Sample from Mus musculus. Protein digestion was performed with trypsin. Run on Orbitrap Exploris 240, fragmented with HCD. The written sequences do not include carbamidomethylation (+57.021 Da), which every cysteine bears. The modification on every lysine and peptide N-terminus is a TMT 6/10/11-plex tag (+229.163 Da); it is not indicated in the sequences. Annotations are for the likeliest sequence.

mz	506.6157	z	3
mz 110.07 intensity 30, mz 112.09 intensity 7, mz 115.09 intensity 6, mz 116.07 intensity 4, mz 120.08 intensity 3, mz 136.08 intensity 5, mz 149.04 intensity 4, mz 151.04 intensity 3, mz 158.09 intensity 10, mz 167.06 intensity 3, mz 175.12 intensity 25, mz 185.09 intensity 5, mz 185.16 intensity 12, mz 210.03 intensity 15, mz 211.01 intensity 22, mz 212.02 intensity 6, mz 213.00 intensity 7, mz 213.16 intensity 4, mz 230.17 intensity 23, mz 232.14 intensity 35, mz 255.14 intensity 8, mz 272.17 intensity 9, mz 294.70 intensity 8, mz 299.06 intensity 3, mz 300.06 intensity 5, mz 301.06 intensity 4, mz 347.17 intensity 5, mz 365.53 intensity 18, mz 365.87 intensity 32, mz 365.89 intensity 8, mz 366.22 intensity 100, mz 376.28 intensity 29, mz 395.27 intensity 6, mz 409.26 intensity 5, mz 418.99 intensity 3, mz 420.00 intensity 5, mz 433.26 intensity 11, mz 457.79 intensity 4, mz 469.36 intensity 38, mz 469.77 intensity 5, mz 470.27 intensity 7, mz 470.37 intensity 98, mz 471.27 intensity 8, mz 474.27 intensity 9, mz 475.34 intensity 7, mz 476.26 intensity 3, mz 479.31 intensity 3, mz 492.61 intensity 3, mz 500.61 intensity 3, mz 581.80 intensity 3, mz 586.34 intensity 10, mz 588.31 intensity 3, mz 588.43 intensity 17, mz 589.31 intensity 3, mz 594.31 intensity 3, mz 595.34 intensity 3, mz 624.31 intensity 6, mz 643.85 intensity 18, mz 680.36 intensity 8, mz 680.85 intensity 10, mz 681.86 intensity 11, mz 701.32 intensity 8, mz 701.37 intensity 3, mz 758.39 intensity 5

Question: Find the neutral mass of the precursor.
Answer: Take the m/z, subtract 1.00728, multiply what remains by 3, and you get 1516.825 Da.

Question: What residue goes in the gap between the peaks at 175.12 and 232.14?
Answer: Measured gap 57.02 versus residue mass 57.02: a match to glycine (G).

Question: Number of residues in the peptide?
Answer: 10 residues in total.

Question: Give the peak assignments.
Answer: [(232.14, "y2"), (175.12, "y1"), (230.17, "cleaved tag"), (643.85, "b8++"), (586.34, "b7++"), (158.09, "y1-NH3"), (701.32, "y7"), (112.09, "R-NH3 immonium"), (347.17, "y3"), (409.26, "b3++"), (457.79, "b4++"), (594.31, "y9++"), (500.61, "precursor-H2O+++")]

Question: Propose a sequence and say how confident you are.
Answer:
* TKEPAGEN(+0.98)GR, very high

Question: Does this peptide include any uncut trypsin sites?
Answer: Yes, 1: after K2.